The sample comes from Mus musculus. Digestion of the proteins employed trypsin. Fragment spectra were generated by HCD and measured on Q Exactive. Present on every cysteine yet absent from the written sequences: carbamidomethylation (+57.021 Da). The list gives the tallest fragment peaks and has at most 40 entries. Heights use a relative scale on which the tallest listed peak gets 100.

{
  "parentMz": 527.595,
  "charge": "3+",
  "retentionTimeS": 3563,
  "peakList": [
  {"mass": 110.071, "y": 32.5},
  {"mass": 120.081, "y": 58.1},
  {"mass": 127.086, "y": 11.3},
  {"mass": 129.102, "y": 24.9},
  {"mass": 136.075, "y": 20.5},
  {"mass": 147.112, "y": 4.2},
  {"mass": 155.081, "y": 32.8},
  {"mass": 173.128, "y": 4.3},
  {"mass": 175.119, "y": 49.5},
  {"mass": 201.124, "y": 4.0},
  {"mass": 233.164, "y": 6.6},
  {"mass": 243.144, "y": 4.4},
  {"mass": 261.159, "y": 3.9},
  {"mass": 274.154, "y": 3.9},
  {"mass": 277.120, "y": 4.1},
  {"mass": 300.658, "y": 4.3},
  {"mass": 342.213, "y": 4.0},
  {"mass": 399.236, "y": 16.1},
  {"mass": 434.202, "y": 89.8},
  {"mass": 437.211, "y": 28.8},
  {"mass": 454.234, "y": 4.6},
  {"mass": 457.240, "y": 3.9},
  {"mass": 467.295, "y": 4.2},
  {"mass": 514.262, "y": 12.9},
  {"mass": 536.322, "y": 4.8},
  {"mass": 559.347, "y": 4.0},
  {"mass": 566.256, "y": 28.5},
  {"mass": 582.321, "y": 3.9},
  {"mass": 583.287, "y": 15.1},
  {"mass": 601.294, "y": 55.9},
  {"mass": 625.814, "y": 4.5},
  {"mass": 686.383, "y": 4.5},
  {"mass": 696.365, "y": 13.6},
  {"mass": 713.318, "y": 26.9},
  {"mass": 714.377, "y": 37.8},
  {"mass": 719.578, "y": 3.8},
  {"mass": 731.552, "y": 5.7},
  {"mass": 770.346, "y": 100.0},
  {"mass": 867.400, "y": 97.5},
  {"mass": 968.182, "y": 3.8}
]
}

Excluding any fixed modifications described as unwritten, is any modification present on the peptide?
Yes, record a diglycine remnant of ubiquitin on K1.

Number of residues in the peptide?
Length: 13 residues.

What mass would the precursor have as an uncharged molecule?
First m/z − 1.00728, then × 3: 1579.763 Da.

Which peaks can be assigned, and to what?
120.081 (imm. F) | 127.086 (int PG-CO) | 155.081 (int PG) | 173.128 (int SI-CO) | 175.119 (y1) | 201.124 (int SI) | 277.120 (int FE) | 399.236 (b3) | 434.202 (y7++) | 437.211 (y3) | 514.262 (b4) | 566.256 (y4) | 583.287 (b5-H2O) | 601.294 (b5) | 686.383 (a6) | 696.365 (b6-H2O) | 713.318 (y5) | 714.377 (b6) | 770.346 (y6) | 867.400 (y7)

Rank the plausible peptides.
K(+114.04)GVDSIPGFEFDR
Posterior probability: 0.99

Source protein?
Aminopeptidase B (Rnpep, Q8VCT3), residues 469 to 481.